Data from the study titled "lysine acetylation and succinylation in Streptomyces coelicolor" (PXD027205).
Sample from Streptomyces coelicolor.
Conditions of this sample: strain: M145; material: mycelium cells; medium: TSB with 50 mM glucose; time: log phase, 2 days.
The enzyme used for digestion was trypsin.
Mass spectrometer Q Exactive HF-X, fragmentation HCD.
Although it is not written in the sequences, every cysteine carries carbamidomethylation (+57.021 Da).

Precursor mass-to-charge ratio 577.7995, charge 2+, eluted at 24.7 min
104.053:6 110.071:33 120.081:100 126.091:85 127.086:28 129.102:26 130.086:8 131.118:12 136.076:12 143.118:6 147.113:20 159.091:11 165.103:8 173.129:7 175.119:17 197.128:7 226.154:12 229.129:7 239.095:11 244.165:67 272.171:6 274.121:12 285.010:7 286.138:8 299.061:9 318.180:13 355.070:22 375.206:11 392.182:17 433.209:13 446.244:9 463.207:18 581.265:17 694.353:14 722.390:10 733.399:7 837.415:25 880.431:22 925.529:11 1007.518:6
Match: FK[+42.0106]DYIAMPK
Confidence: 99%
Mods: acetylation on K2
Molecular formula: C55H83N11O14S
Calculated monoisotopic mass: 1153.5842 Da
Matched intensity: 61%
Cleavages seen: 7 of 8
From protein: GTP pyrophosphokinase (relA, P52560)
Species: Streptomyces coelicolor
Ions assigned:
- imm. M, 104.053
- imm. F, 120.081
- imm. K(ac)-NH3, 126.091
- y1-H2O+, 129.102
- y1-NH3+, 130.086
- imm. Y, 136.076
- imm. K(ac), 143.118
- y1+, 147.113
- y2-H2O+, 226.154
- y2+, 244.165
- internal K[+42.0106]D, 286.138
- b2+, 318.180
- y3+, 375.206
- internal DYI, 392.182
- b3+, 433.209
- y4+, 446.244
- y6+, 722.390
- y7+, 837.415
- y8+, 1007.518